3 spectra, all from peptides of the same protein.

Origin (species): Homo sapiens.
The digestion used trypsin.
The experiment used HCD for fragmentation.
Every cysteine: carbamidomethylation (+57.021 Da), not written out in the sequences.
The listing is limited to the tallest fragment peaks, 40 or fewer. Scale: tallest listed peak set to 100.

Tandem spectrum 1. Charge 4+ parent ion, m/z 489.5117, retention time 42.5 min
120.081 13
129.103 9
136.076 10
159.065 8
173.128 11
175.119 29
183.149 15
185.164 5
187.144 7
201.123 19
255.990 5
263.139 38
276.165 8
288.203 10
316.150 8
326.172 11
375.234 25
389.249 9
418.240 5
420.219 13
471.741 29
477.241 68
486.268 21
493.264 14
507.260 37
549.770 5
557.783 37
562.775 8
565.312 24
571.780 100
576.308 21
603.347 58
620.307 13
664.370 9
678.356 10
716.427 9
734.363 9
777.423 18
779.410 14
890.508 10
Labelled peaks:
- 175.119: y1
- 288.203: y2
- 375.234: y3
- 603.347: y5
- 716.427: y6
- 486.268: b4
- 471.741: b9^2
- 507.260: b10^2
- 571.780: b11^2
- 620.307: b12^2
- 734.363: b14^2
- 562.775: b11-H2O^2
- 187.144: a2
- 173.128: int LS-CO
- 201.123: int LS
- 316.150: int DLS
- 326.172: int PLD
Plausible peptides:
  TLRN(+0.98)GRGGEAEPLDLSLR, 99%

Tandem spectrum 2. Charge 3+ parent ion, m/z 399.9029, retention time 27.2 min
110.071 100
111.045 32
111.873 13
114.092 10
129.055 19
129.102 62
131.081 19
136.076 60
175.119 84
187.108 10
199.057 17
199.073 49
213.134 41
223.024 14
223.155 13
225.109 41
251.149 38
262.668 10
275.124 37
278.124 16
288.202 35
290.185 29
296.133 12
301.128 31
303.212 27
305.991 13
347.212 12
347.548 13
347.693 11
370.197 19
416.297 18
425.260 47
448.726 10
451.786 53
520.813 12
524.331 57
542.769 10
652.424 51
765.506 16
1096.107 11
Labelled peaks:
- 175.119: y1
- 288.202: y2
- 425.260: y3
- 213.134: y3^2
- 524.331: y4
- 262.668: y4^2
- 652.424: y5
- 765.506: y6
- 451.786: y7^2
- 347.212: y8^3
- 296.133: b3
- 278.124: b3-H2O
- 131.081: a2
- 223.155: int HL-CO
- 251.149: int HL
- 275.124: int HH
- 110.071: imm H
- 347.548: y8^3 13C
Plausible peptides:
  SAHHLKVHLR, 99%

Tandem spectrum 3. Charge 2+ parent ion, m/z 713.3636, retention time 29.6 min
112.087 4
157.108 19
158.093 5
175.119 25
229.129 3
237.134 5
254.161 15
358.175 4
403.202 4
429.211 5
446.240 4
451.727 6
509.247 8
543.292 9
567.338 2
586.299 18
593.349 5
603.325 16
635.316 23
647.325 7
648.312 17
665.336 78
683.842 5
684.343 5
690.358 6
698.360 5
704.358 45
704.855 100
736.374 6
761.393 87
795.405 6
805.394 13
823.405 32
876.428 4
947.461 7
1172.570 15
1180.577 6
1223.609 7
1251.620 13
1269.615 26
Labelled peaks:
- 175.119: y1
- 603.325: y5
- 690.358: y6
- 761.393: y7
- 876.428: y8
- 947.461: y9
- 1172.570: y11
- 1269.615: y12
- 635.316: y12^2
- 254.161: b2
- 665.336: b6
- 736.374: b7
- 823.405: b8
- 1180.577: b11
- 1251.620: b12
- 157.108: y1-H2O
- 158.093: y1-NH3
- 229.129: y2-NH3
- 586.299: y5-NH3
- 237.134: b2-NH3
- 647.325: b6-H2O
- 648.312: b6-NH3
- 805.394: b8-H2O
- 403.202: b8-H2O^2
- 451.727: b9-H2O^2
- 704.358: precursor-H2O^2
- 704.855: precursor-NH3^2
- 358.175: int PPY
- 429.211: int PPYA
- 112.087: imm R-NH3
Plausible peptides:
  RPPQADASPPYAR, 99%

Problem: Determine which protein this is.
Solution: Zinc finger protein 219 (ZNF219, Q9P2Y4).

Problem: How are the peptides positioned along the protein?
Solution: SAHHLKVHLR (509-518), TLRNGRGGEAEPLDLSLR (615-632), RPPQADASPPYAR (677-689).

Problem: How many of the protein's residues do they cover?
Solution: 41 of 722 residues; coverage 6%.